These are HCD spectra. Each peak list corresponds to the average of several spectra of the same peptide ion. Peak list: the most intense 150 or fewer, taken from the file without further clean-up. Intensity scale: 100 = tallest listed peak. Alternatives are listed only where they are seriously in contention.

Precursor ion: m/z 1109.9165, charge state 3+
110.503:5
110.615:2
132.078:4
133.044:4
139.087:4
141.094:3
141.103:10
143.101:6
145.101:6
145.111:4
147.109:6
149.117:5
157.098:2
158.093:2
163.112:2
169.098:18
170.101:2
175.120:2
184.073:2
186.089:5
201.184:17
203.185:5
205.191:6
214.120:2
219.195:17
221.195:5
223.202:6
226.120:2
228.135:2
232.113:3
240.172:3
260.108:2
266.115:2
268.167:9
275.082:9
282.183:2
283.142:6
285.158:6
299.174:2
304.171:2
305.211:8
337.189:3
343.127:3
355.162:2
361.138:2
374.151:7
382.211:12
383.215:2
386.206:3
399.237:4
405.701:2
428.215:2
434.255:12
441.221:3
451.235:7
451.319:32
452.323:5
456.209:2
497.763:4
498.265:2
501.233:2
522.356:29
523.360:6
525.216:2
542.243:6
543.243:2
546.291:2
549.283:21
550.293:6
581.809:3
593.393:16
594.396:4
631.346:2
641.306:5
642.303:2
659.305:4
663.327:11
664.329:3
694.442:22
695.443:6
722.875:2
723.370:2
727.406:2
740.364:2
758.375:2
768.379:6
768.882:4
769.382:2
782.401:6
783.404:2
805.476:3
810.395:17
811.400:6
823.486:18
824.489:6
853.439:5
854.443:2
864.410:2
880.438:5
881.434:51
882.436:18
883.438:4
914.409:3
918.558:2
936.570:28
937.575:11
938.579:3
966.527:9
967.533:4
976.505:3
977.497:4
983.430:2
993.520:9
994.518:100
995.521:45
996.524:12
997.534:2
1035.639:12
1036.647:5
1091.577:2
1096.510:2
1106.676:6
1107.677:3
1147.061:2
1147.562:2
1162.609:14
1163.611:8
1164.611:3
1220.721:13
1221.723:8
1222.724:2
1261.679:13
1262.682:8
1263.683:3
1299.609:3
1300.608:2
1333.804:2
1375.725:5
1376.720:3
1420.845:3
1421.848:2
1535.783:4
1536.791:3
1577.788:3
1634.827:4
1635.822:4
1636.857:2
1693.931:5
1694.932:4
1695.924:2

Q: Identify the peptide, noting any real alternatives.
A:
1) [iTRAQ8plex]-EN[Deamidated]NFALPAVNC[Carbamidomethyl]VGTDSINAVLETAAK[iTRAQ8plex]	95%

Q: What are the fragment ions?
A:
- 133.044: imm C(cam)
- 141.103: int. PA-CO
- 157.098: int. VG
- 158.093: int. NA-CO
- 169.098: int. PA
- 170.101: int. PA isotope
- 186.089: int. NA
- 214.120: int. VN
- 228.135: int. IN
- 232.113: int. C[Carbamidomethyl]V-CO
- 260.108: int. C[Carbamidomethyl]V
- 268.167: int. PAV
- 275.082: int. NC[Carbamidomethyl]
- 282.183: int. ALP
- 285.158: int. AVN
- 299.174: int. INA
- 305.211: whole tag
- 361.138: int. GTDS
- 374.151: int. VNC[Carbamidomethyl]
- 382.211: int. PAVN
- 383.215: int. PAVN isotope
- 386.206: int. SINA
- 434.255: b(1)
- 451.319: y(1)
- 452.323: y(1) isotope
- 522.356: y(2)
- 523.360: y(2) isotope
- 542.243: int. PAVNC[Carbamidomethyl]
- 543.243: int. PAVNC[Carbamidomethyl] isotope
- 549.283: b(2)
- 550.293: b(2) isotope
- 593.393: y(3)
- 594.396: y(3) isotope
- 641.306: int. PAVNC[Carbamidomethyl]V
- 642.303: int. PAVNC[Carbamidomethyl]V isotope
- 663.327: b(3)
- 664.329: b(3) isotope
- 694.442: y(4)
- 695.443: y(4) isotope
- 782.401: a(4)
- 783.404: a(4) isotope
- 805.476: y(5)-H2O
- 810.395: b(4)
- 811.400: b(4) isotope
- 823.486: y(5)
- 824.489: y(5) isotope
- 853.439: a(5)
- 854.443: a(5) isotope
- 864.410: b(5)-NH3
- 881.434: b(5)
- 882.436: b(5) isotope
- 883.438: b(5) 2nd isotope
- 918.558: y(6)-H2O
- 936.570: y(6)
- 937.575: y(6) isotope
- 938.579: y(6) 2nd isotope
- 966.527: a(6)
- 967.533: a(6) isotope
- 976.505: b(6)-H2O
- 977.497: b(6)-NH3
- 994.518: b(6)
- 995.521: b(6) isotope
- 996.524: b(6) 2nd isotope
- 997.534: b(6) 3rd isotope
- 1035.639: y(7)
- 1036.647: y(7) isotope
- 1091.577: b(7)
- 1106.676: y(8)
- 1107.677: y(8) isotope
- 1162.609: b(8)
- 1163.611: b(8) isotope
- 1164.611: b(8) 2nd isotope
- 1220.721: y(9)
- 1221.723: y(9) isotope
- 1222.724: y(9) 2nd isotope
- 1261.679: b(9)
- 1262.682: b(9) isotope
- 1263.683: b(9) 2nd isotope
- 1333.804: y(10)
- 1375.725: b(10)
- 1376.720: b(10) isotope
- 1420.845: y(11)
- 1421.848: y(11) isotope
- 1634.827: b(12)
- 1635.822: b(12) isotope
- 1693.931: y(14)
- 1694.932: y(14) isotope
- 1695.924: y(14) 2nd isotope

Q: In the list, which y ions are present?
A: y1, y2, y3, y4, y5, y6, y7, y8, y9, y10, y11 and y14.

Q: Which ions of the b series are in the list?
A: b1, b2, b3, b4, b5, b6, b7, b8, b9, b10 and b12.

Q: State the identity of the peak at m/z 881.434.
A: The ion at m/z 881.434 is b(5), corresponding to the first 5 residues (ENNFA), charge 1+.